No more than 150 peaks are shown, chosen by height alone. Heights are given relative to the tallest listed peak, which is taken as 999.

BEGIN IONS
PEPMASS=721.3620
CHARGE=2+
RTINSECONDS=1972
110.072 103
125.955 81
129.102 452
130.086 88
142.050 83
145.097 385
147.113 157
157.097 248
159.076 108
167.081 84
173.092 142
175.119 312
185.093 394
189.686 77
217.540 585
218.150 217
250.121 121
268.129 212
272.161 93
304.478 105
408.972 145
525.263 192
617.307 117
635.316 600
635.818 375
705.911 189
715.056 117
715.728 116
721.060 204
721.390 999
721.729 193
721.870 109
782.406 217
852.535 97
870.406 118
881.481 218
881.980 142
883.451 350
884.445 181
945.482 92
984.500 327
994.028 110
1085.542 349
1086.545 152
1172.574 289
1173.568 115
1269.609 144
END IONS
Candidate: TAPSTTTSSNYLAK
How sure: 99%
Competing matches: none
Mods: none; Molecular formula: C61H100N16O24; Calculated mass: 1440.7096 Da; Error: -0.1 ppm; Backbone bonds with an ion: 8 of 13; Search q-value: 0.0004; Protein match: Ubinuclein-2 (Ubn2, Q80WC1); Observed mass: 1440.709 Da
Ion assignments:
  129.102 y1-H2O
  130.086 y1-NH3
  145.097 a2
  147.113 y1
  157.097 PS-CO internal
  167.081 PS-H2O internal
  173.092 b2
  185.093 PS internal
  218.150 y2
  635.316 y12++
  635.818 y12++ iso1
  782.406 y7
  883.451 y8
  984.500 y9
  1085.542 y10
  1086.545 y10 iso1
  1172.574 y11
  1173.568 y11 iso1
  1269.609 y12

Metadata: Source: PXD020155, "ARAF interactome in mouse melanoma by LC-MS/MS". Species sampled: Mus musculus. The sample: strain: NRAS-mutated mouse melanoma cells; material: cultured melanoma cells; medium: HAM F-12 with 10% fetal bovine serum; extract: anti-ARAF immunoprecipitation, on-bead tryptic digest. Proteolysis: trypsin. Instrument used: Q Exactive HF-X. Fragmentation used: HCD.